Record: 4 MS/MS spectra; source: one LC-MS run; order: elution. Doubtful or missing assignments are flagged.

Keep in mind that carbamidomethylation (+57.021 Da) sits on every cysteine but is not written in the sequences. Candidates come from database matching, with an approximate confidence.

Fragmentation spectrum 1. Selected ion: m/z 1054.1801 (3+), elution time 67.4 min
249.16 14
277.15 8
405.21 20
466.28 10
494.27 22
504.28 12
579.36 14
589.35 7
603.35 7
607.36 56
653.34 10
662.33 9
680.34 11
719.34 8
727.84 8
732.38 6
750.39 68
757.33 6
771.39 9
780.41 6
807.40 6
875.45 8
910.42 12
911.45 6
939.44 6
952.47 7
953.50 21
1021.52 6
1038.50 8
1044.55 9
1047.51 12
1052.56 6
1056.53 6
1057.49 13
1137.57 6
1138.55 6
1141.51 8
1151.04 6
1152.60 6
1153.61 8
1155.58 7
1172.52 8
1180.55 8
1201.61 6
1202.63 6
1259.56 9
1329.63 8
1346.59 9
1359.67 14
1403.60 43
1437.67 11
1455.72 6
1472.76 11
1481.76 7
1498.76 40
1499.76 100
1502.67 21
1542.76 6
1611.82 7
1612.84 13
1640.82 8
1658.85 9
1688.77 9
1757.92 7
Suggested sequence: YIQVVYLHN[Deamidated]NNISVVGSSDFCPPGHNTK, 0.50 or YIQVVYLHNNN[Deamidated]ISVVGSSDFCPPGHNTK, 0.25 or YIQVVYLHNN[Deamidated]NISVVGSSDFCPPGHNTK, 0.20
Matched peaks for the leading candidate: {"249.16": "a2", "277.15": "b2", "405.21": "b3", "504.28": "b4", "603.35": "b5", "653.34": "y6", "680.34": "b11 2+", "732.38": "y7-H2O", "750.39": "y7", "771.39": "b13-H2O 2+", "910.42": "y8", "1057.49": "y9", "1141.51": "y21 2+", "1172.52": "y10", "1259.56": "y11", "1346.59": "y12", "1359.67": "b11", "1403.60": "y13", "1455.72": "b12-NH3", "1472.76": "b12", "1502.67": "y14", "1542.76": "b13-NH3", "1658.85": "b14", "1688.77": "y16", "1757.92": "b15"}

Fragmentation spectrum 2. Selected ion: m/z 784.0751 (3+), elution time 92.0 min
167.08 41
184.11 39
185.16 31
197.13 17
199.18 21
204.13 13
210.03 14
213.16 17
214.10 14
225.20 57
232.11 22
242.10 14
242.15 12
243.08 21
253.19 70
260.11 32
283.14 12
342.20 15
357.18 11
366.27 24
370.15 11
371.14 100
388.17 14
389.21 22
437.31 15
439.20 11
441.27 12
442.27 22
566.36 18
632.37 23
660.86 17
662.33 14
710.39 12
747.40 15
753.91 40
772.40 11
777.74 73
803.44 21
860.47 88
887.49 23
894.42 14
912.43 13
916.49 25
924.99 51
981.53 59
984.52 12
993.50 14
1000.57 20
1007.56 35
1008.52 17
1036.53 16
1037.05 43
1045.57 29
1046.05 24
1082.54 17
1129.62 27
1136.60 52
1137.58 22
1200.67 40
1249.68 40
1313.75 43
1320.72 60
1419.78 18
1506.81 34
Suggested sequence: QMQLENVSVALEFLDRESIK isolated at M+1, 0.90
Matched peaks: {"232.11": "a2", "242.10": "b2-H2O", "242.15": "int(QL)", "243.08": "b2-NH3", "260.11": "b2", "357.18": "int(LEN)", "370.15": "b3-H2O", "371.14": "b3-NH3", "388.17": "b3", "632.37": "y5", "660.86": "y11 2+", "710.39": "y12 2+", "747.40": "y6", "753.91": "y13 2+", "777.74": "prec-H2O 3+", "803.44": "y14 2+", "860.47": "y7", "912.43": "b8-H2O", "916.49": "y16-NH3 2+", "924.99": "y16 2+", "981.53": "y17 2+", "993.50": "b17-NH3 2+", "1007.56": "y8", "1037.05": "y18-NH3 2+", "1045.57": "y18 2+", "1082.54": "b10-H2O", "1136.60": "y9", "1249.68": "y10", "1320.72": "y11", "1419.78": "y12", "1506.81": "y13"}

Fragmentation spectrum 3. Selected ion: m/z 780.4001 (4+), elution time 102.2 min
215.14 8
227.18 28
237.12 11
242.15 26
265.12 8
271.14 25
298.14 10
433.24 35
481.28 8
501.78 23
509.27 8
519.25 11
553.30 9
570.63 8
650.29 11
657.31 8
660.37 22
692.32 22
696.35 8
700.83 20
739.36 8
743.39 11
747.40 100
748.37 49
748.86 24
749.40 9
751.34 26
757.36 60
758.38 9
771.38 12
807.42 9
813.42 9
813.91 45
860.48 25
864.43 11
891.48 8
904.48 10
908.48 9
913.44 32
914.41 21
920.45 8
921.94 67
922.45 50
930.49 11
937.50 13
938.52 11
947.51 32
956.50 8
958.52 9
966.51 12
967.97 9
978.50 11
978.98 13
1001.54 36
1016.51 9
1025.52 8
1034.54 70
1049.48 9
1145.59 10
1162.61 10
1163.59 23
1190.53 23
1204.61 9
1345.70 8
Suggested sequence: GHFEEEKQQLSSLITDLQSSISNLSQAK isolated at M+1, 0.90
Matched peaks: {"215.14": "int(IT)", "227.18": "int(LI)", "242.15": "int(QL)", "433.24": "y4", "509.27": "y10-NH3 2+", "657.31": "b11 2+", "660.37": "y6", "692.32": "b12-NH3 2+", "700.83": "b12 2+", "747.40": "y7", "748.37": "b13-H2O 2+", "748.86": "b13-NH3 2+", "757.36": "b13 2+", "813.91": "b14 2+", "860.48": "y8", "864.43": "b15 2+", "913.44": "b16-NH3 2+", "921.94": "b16 2+", "930.49": "y9-NH3", "937.50": "y18-H2O 2+", "947.51": "y9", "978.50": "b17 2+", "1034.54": "y10", "1145.59": "y11-NH3", "1162.61": "y11"}

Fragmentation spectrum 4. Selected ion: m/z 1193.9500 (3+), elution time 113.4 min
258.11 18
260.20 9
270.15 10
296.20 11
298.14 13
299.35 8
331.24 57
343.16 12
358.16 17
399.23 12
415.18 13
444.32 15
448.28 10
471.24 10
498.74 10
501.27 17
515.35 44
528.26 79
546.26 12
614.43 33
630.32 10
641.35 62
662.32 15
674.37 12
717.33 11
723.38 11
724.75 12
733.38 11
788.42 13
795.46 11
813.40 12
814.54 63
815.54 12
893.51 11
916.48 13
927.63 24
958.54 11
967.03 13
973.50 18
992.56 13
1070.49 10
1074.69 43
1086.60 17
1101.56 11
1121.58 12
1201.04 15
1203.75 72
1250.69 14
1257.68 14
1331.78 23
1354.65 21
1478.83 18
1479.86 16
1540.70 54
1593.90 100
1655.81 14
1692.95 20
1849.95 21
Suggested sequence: AVIDEIFQGLDANQDEQVDFQEFISLVAIALK isolated at M+1, 0.90
Matched peaks: {"258.11": "int(EQ)", "260.20": "y2", "331.24": "y3", "343.16": "int(QVD)", "358.16": "int(IDE)", "399.23": "b4", "444.32": "y4", "471.24": "int(IDEI)", "515.35": "y5", "528.26": "b5", "614.43": "y6", "641.35": "b6", "788.42": "b7", "814.54": "y8", "916.48": "b8", "927.63": "y9", "967.03": "y17-NH3 2+", "973.50": "b9", "1074.69": "y10", "1086.60": "b10", "1203.75": "y11", "1331.78": "y12", "1593.90": "y14", "1692.95": "y15"}

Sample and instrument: The biological material was derived from Homo sapiens. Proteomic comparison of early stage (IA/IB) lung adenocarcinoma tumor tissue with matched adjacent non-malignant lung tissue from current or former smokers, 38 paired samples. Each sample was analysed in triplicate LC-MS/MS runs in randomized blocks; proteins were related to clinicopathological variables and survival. Sample details: material: lung tissue; clinical group: adjacent non-malignant lung tissue; method: nanoLC-MS/MS, Q Exactive Plus, data-dependent, label-free. Digested with trypsin. MS/MS fragmentation: HCD.